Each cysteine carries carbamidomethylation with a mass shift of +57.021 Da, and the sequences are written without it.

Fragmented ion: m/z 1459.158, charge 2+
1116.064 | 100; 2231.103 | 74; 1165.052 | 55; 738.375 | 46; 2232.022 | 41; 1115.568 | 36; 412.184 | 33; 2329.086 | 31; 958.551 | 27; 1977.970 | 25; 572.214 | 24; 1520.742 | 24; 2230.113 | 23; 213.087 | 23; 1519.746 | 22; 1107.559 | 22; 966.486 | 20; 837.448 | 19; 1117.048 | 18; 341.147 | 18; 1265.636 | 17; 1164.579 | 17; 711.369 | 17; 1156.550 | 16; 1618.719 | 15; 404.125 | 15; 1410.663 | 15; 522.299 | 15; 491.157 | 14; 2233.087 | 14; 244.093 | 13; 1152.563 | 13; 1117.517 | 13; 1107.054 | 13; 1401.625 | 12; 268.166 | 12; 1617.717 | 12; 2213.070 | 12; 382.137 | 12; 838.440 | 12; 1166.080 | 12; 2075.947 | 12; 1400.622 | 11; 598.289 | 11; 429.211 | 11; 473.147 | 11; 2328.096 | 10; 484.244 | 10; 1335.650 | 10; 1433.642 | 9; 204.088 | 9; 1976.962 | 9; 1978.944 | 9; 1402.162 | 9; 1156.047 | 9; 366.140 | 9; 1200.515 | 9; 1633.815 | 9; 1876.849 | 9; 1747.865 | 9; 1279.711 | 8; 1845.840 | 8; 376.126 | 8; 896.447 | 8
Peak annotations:
ion	m/z
y(4)	522.299
y(6) +SE	738.375
y(7) +V	837.448
y(8) +E	966.486
y(9) +W	1152.563
y(13)	1617.717
y(20)	2328.096
b(3) +DGA	244.093
b(4) +C	404.125
b(5) +S	491.157
y(13)-H3PO4	1519.746
y(17)-H3PO4	1976.962
y(20)-H3PO4	2230.113
y(20)-H3PO4 2+	1115.568
b(5)-H2O	473.147
b(6)-H2O	572.214
internal PGVTE	484.244
internal PGVTEN	598.289
y(13)-H3PO4 13C	1520.742
y(13) 13C	1618.719
Possible peptides:
* DGACSVPGVTENLGQS[Phospho]LWEVSESHFK[Label:2H(4)] (prob. 80%)
* DGACSVPGVT[Phospho]ENLGQSLWEVSESHFK[Label:2H(4)] (prob. 15%)
From protein: Pannexin-1 (PANX1, Q96RD7) | Neutral mass: 2916.301 Da

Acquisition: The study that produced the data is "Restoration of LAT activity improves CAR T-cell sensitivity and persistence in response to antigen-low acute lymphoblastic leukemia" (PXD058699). The sample is from Homo sapiens. Protease for the digest: trypsin. Fragmentation: HCD; instrument: Q Exactive HF-X.